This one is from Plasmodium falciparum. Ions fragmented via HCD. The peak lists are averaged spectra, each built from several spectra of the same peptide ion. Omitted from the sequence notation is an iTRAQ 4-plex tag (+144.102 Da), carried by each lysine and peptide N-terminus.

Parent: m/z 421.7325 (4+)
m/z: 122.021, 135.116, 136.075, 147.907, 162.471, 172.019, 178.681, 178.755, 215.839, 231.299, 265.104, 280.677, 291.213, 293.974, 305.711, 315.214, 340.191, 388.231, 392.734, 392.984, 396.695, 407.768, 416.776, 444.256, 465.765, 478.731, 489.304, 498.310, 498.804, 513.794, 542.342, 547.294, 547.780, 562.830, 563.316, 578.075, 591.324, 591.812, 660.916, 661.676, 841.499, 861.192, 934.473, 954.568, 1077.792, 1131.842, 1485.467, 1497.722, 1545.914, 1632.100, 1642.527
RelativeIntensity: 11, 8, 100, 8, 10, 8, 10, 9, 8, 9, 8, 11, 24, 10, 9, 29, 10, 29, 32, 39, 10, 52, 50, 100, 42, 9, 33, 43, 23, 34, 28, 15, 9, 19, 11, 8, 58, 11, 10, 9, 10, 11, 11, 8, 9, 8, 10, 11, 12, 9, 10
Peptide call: GLEFYKSS(+79.97)LK
Match confidence: fair, 65%
Not ruled out: GLEFYKS(+79.97)SLK, speculative, 35%
Ions assigned (first sequence):
mz,ion
444.256,b_3+
136.075,immonium Y
591.324,b_4+
416.776,y_5-H3PO4++
498.310,y_6-H3PO4++
465.765,y_5++
513.794,b_6++
315.214,b_2+
291.213,y_1+
498.804,y_6-H3PO4++ isotope
547.294,y_6++
280.677,y_4-H3PO4++